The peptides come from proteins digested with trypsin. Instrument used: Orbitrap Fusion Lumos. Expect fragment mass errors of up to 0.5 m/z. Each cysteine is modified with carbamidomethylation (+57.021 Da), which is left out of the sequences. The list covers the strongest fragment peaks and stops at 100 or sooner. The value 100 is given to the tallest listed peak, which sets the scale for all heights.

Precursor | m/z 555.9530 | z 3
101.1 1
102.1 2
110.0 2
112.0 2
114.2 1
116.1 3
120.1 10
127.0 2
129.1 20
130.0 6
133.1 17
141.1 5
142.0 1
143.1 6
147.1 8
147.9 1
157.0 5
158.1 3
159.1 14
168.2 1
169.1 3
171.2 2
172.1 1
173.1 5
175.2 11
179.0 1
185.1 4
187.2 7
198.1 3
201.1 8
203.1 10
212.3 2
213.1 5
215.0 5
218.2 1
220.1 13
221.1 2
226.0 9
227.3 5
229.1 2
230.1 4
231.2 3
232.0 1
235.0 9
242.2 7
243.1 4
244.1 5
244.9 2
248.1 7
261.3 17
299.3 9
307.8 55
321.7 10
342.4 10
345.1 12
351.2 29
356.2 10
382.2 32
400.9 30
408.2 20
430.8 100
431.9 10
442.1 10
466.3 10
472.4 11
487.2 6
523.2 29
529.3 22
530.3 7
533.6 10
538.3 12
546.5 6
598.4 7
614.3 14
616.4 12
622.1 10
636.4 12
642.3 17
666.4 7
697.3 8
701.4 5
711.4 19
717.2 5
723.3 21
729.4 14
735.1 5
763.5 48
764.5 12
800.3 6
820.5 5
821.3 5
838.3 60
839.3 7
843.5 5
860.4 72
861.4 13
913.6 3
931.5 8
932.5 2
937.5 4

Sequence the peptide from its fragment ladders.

Since the precursor at m/z 555.9530 has charge 3+, its neutral mass is 1664.837 Da.

y series, C-terminal residue first, counted from water plus a proton (19.018):
y1 147.1: +128.1 = K/Q
y2 261.3: +114.2 = N
y3 408.2: +146.9 = F
y4 523.2: +115.0 = D
y5 636.4: +113.2 = L/I
y6 723.3: +86.9 = S
y7 838.3: +115.0 = D
y8 937.5: +99.2 = V
From: last y ion; to: whole peptide (MH+); difference: 728.3 = a gap of unknown composition

b ladder from the N-terminus, baseline proton = 1.007:
b? 529.3: +528.3 = a gap of unknown composition
b? 642.3: +113.0 = L/I
b? 729.4: +87.1 = S

Partial sequence: <528.3>LSVDSLDFN(K/Q). Mass does not tell L from I, so L stands for either.

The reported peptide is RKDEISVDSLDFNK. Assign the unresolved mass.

528.3 = RKDE (calculated 528.266)
The whole peptide comes to 1664.837 Da, against 1664.837 measured.

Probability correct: 99%
What each peak is: 120.1 is imm. F, 129.1 is a1 or y1-H2O, 147.1 is y1, 244.1 is y2-NH3, 261.3 is y2, 321.7 is b5^2+, 382.2 is b3-H2O or b10^3+, 408.2 is y3, 472.4 is b8^2+, 523.2 is y4, 529.3 is b4, 530.3 is b4 13C, 614.3 is a5, 636.4 is y5, 642.3 is b5, 701.4 is a6, 711.4 is b6-H2O, 723.3 is y6, 729.4 is b6, 838.3 is y7, 839.3 is y7 13C, 937.5 is y8